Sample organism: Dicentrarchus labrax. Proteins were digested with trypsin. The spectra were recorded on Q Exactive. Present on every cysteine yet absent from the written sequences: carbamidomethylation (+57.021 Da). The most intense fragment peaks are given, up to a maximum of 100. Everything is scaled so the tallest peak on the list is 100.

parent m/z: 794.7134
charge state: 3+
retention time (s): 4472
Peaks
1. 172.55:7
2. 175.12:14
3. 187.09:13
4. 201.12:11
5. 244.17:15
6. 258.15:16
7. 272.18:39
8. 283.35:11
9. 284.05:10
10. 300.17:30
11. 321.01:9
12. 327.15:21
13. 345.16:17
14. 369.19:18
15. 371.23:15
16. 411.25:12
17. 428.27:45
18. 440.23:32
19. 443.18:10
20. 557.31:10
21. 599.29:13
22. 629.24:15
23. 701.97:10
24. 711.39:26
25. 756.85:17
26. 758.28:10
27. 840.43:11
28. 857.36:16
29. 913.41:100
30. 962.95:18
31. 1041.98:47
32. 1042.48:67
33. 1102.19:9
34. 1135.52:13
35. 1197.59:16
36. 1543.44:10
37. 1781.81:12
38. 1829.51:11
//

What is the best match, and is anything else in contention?
IWSAVPTDEADEVEEPADRPR - firm

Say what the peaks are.
175.12: y1; 272.18: y2; 428.27: y3; 711.39: y6; 840.43: y7; 1197.59: y10; 599.29: y10²⁺; 756.85: y13²⁺; 913.41: y16²⁺; 962.95: y17²⁺; 1041.98: y19²⁺; 300.17: b2; 557.31: b5; 411.25: y3-NH3; 369.19: b3-H2O; 440.23: b4-H2O; 258.15: int SAV; 327.15: int WSA-H2O; 345.16: int WSA; 443.18: int PTDE; 629.24: int PTDEAD; 1042.48: y19²⁺+i